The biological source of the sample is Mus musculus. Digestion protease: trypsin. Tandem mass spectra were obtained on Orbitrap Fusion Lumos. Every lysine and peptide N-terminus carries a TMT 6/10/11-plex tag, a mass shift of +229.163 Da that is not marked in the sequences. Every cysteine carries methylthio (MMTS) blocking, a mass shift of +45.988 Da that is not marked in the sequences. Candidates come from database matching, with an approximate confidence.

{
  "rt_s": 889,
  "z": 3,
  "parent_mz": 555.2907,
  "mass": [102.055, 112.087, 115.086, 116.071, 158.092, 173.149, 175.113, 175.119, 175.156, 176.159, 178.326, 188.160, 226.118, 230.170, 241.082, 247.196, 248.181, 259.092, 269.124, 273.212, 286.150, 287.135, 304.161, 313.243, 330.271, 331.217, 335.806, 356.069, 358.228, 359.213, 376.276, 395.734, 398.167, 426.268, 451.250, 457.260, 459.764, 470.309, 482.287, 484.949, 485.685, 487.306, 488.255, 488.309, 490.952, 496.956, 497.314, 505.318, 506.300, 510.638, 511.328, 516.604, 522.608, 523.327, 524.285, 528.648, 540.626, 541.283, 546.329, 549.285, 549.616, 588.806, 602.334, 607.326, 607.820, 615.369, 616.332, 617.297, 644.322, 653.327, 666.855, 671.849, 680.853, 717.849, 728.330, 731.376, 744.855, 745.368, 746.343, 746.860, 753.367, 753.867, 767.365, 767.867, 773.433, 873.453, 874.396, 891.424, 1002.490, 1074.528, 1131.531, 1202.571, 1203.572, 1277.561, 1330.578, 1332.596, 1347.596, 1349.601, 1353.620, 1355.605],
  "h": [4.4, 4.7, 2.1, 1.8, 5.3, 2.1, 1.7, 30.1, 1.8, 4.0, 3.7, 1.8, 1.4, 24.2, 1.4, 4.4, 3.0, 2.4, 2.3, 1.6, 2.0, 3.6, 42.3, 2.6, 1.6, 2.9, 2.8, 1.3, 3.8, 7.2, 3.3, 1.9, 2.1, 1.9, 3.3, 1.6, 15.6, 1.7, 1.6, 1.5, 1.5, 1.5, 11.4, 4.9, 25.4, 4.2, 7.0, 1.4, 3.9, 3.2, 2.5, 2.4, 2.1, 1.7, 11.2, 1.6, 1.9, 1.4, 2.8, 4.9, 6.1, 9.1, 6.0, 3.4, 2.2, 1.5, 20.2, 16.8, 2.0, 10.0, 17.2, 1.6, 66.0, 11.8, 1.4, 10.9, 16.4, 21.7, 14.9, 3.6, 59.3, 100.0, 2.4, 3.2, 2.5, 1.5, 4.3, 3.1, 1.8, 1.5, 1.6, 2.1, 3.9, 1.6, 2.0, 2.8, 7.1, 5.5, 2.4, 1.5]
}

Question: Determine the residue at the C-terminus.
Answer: The residue is arginine (R).

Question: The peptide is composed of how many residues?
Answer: It has 9 residues.

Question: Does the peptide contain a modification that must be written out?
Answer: The answer is yes: deamidation on Q1.

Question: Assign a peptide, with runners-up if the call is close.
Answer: Q[Deamidated]EEEQKEER
Confidence: 99%
Also possible: -

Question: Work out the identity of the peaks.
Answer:
680.853	b7(2+)
304.161	y2
175.119	y1
230.170	whole tag
745.368	b8(2+)
616.332	b6(2+)
617.297	b3
459.764	y5(2+)
746.343	b4
488.255	b2
524.285	y6(2+)
653.327	y8(2+)
588.806	y7(2+)
359.213	b1
549.616	precursor-NH3(3+)
158.092	y1-NH3
549.285	precursor-H2O(3+)
112.087	R-NH3 immonium
102.055	E immonium
874.396	b5
287.135	y2-NH3
607.326	b6-H2O(2+)
451.250	y5-NH3(2+)
331.217	a1
773.433	y4-NH3
259.092	int(EE)
607.820	b6-NH3(2+)
286.150	y2-H2O
644.322	y8-H2O(2+)
395.734	y4(2+)
671.849	b7-H2O(2+)
615.369	int(EQK)
487.306	int(KE)
728.330	b4-H2O
241.082	int(EE-H2O)

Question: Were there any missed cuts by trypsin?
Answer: Cleavage was missed after K6, for a total of 1.